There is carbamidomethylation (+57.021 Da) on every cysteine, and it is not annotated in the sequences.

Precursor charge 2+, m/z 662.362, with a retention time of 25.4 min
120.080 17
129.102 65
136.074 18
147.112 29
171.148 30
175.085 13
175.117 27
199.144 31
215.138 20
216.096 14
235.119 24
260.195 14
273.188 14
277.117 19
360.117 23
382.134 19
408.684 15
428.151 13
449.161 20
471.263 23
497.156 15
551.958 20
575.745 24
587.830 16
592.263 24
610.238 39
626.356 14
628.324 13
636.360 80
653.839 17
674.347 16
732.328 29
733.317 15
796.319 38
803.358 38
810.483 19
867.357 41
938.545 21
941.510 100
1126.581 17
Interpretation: NTDKEIVYTIK, 0.90
Mods: none | Molecular formula: C59H98N14O20 | Monoisotopic mass: 1322.7082 Da | Intensity explained: 15% | Backbone bonds with an ion: 3 of 10 | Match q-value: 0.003 | Protein: Mediator of RNA polymerase II transcription subunit 27 (CELE_R09F10.3, Q23026) | Position in protein: 339-349 | Protein's organism: Caenorhabditis elegans | Observed mass: 1322.709 Da | Order taken from the database: N1-T2, D3-T9
Peak identities:
120.080 17 unassigned
129.102 65 y1-H2O
136.074 18 immonium Y
147.112 29 y1
171.148 30 unassigned
175.085 13 unassigned
175.117 27 unassigned
199.144 31 unassigned
215.138 20 unassigned
216.096 14 b2
235.119 24 unassigned
260.195 14 y2
273.188 14 unassigned
277.117 19 unassigned
360.117 23 unassigned
382.134 19 unassigned
408.684 15 unassigned
428.151 13 unassigned
449.161 20 unassigned
471.263 23 unassigned
497.156 15 unassigned
551.958 20 unassigned
575.745 24 unassigned
587.830 16 unassigned
592.263 24 unassigned
610.238 39 unassigned
626.356 14 unassigned
628.324 13 unassigned
636.360 80 unassigned
653.839 17 precursor-NH3++
674.347 16 unassigned
732.328 29 unassigned
733.317 15 unassigned
796.319 38 unassigned
803.358 38 unassigned
810.483 19 unassigned
867.357 41 unassigned
938.545 21 unassigned
941.510 100 unassigned
1126.581 17 unassigned

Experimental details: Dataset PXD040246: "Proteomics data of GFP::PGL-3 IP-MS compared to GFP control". Biological source: Caenorhabditis elegans. Sample details: material: embryos; treatment: heat stress (26 °C); extract: GFP-Trap immunoprecipitation. Protein digestion was performed with trypsin. MS/MS on Orbitrap Exploris 480, fragmentation by HCD.